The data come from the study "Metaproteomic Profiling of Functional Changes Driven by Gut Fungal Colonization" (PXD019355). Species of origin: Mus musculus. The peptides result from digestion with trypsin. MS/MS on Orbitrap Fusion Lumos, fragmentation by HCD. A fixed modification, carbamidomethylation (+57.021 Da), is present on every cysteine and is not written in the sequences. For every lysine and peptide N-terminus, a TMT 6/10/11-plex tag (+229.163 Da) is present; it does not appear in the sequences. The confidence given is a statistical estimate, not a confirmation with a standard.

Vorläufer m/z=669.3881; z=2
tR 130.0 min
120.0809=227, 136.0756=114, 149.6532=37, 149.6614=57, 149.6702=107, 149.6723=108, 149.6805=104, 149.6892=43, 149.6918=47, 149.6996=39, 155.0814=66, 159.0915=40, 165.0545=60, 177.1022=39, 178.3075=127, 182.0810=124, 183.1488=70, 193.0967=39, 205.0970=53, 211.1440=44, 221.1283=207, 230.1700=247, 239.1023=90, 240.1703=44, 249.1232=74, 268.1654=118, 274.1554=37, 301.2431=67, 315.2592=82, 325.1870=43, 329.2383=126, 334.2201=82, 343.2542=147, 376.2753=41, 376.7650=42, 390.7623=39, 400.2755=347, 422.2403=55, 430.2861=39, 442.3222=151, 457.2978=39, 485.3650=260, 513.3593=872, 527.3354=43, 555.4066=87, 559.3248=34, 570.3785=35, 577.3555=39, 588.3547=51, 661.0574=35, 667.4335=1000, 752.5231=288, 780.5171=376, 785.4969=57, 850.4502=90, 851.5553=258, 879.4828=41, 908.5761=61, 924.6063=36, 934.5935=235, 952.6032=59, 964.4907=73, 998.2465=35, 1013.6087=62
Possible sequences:
  LGLPGLATFGY, 99%
Modified residues: only the fixed ones
Monoisotopic mass: 1336.7594 Da
Protein: Integrin alpha-3 (Itga3, Q62470)
Species: Mus musculus
Termini: one end was not made by the enzyme
Explained peaks: imm. F (120.0809); imm. Y (136.0756); int. PG (155.0814); int. FG-CO (177.1022); y1 (182.0810); int. LP-CO (183.1488); int. FG (205.0970); int. LP (211.1440); int. TF-CO (221.1283); tag ion (230.1700); y2 (239.1023); int. TF (249.1232); int. GLP (268.1654); a1 (315.2592); int. GLPG (325.1870); b1 (343.2542); b2 (400.2755); a3 (485.3650); b3 (513.3593); b5 (667.4335); a6 (752.5231); b6 (780.5171); b7 (851.5553); a8 (924.6063); b8-H2O (934.5935); b8 (952.6032)